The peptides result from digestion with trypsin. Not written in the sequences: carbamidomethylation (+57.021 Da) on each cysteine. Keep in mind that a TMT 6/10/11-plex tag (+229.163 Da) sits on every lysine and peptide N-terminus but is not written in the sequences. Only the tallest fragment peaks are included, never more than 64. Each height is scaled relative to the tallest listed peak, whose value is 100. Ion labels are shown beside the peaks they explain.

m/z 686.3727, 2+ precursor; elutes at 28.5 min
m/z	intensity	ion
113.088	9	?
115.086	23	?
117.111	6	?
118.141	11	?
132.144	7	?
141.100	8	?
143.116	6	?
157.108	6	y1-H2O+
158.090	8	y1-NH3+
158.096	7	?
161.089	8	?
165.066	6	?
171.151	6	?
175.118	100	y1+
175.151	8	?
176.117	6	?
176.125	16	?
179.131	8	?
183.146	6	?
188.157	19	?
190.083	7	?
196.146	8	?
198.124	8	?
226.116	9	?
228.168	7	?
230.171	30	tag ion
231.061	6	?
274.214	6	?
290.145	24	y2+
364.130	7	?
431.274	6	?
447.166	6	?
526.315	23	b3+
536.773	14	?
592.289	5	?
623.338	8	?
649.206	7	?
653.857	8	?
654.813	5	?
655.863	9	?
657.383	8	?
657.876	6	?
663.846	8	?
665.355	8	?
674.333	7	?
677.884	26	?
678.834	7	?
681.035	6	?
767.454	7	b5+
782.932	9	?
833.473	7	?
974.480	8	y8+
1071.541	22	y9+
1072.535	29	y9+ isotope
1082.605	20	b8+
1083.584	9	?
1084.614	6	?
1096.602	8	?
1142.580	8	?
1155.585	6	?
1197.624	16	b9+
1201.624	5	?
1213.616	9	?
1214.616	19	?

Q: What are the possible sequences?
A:
1. APQLQLSDDR 99%

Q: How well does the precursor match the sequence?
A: The error is -3.5 ppm, given a calculated m/z of 686.3751.